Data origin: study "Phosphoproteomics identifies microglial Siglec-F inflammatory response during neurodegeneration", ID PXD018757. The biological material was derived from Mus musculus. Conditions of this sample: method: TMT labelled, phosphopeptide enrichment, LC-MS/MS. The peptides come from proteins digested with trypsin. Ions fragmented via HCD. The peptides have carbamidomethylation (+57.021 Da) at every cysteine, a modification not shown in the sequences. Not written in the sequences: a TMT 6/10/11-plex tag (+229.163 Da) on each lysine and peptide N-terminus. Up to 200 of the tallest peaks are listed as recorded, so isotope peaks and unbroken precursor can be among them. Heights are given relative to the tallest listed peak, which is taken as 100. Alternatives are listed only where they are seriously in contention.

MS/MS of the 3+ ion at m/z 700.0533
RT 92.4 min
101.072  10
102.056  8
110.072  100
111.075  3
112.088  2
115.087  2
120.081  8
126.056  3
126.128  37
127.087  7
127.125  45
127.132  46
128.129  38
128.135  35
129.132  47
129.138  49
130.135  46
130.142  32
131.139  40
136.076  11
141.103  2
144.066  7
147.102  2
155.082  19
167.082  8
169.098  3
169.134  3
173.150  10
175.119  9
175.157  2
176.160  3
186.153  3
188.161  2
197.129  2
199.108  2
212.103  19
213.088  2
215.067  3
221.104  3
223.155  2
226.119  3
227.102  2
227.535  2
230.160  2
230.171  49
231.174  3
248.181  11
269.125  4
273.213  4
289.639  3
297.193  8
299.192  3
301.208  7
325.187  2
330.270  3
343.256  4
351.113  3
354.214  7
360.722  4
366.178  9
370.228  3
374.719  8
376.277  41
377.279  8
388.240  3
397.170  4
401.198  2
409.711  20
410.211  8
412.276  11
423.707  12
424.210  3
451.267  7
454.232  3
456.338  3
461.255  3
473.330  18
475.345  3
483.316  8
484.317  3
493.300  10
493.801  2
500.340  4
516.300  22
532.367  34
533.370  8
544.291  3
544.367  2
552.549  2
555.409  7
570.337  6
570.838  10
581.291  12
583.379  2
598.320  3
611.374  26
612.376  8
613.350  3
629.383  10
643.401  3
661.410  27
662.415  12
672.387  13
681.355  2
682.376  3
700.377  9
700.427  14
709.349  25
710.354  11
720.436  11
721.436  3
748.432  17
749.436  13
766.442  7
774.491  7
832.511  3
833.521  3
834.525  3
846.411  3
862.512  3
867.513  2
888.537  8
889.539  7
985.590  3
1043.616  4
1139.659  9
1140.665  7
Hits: {"S[Phospho]LAQHIPGPGGIEGVK": 0.99}
Modified residues: phosphorylation on S1 | Elemental formula: C85[13C]8H155N22[15N]2O28P | Monoisotopic mass: 2097.1389 Da | Error: -0.4 ppm | From protein: Syntaxin-binding protein 5 (Stxbp5, Q8K400) | Measured neutral mass: 2097.138 Da
Marked peaks: immonium Q (101.072); immonium E (102.056); immonium H (110.072); immonium H 13C (111.075); reporter ion (126.128); internal PG-CO (127.087); reporter ion (127.125); reporter ion (127.132); reporter ion (128.129); reporter ion (128.135); reporter ion (129.132); reporter ion (129.138); reporter ion (130.135); reporter ion (130.142); reporter ion (131.139); internal PG (155.082); internal GPG (212.103); tag ion (230.171); tag ion 13C (231.174); internal GPGG (269.125); internal PGGI (325.187); internal PGPGG (366.178); b5-H3PO4 2+ (374.719); y1 (376.277); y1 13C (377.279); b1 (397.170); b2-H3PO4 (412.276); b5 2+ (423.707); b5 2+ 13C (424.210); internal PGGIE (454.232); y2 (475.345); b3-H3PO4 (483.316); b3-H3PO4 13C (484.317); y8 2+ (493.300); y8 2+ 13C (493.801); y3 (532.367); y3 13C (533.370); y10 2+ (570.337); b3 (581.291); b4-H3PO4 (611.374); b4-H3PO4 13C (612.376); y4-H2O (643.401); y4 (661.410); y4 13C (662.415); a4 (681.355); b4 (709.349); b4 13C (710.354); b5-H3PO4 (748.432); b5-H3PO4 13C (749.436); y5 (774.491); b5 (846.411); y7 (888.537); y7 13C (889.539); y8 (985.590); y10 (1139.659); y10 13C (1140.665)